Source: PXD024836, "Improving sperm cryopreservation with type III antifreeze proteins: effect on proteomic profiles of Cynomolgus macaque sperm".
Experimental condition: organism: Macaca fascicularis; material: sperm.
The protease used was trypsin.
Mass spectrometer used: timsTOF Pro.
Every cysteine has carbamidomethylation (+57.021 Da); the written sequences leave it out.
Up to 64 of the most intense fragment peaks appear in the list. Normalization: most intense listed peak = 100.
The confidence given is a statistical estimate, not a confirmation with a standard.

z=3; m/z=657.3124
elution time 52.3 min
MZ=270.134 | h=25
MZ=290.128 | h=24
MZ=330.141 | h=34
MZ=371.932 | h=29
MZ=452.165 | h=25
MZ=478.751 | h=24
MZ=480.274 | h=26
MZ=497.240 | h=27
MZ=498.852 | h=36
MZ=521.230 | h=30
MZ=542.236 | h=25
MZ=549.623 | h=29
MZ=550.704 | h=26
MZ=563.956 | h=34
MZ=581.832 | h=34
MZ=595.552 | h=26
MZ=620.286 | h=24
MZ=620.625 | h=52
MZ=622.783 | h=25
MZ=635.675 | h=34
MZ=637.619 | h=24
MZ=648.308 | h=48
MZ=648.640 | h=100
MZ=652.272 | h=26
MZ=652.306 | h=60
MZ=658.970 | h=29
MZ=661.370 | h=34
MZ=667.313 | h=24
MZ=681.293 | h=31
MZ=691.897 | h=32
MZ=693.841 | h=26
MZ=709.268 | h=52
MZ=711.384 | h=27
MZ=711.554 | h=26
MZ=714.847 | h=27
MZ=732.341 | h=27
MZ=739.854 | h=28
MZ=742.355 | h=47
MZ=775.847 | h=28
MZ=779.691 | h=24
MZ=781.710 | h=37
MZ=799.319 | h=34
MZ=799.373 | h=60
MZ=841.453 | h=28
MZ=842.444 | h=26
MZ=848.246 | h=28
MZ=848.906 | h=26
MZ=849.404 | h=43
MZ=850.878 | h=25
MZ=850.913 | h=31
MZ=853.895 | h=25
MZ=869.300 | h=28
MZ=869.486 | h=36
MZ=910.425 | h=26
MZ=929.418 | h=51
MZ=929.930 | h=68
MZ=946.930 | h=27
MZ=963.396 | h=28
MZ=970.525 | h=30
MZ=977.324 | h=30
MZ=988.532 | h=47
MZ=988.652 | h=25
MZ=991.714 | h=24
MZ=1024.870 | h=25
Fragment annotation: 988.532: y7; 742.355: y12^2+; 799.373: y13^2+; 848.906: y14^2+; 681.293: b12-NH3^2+; 849.404: y14^2+ 13C
Peptide: ICVNGDDAHPLWKWMK
P(correct): 0.90
Elemental formula: C89H132N24O23S2
Calculated mass: 1968.9339 Da
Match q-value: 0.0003
Order not shown by the fragments: I1-C2, G5-H9, P10-K16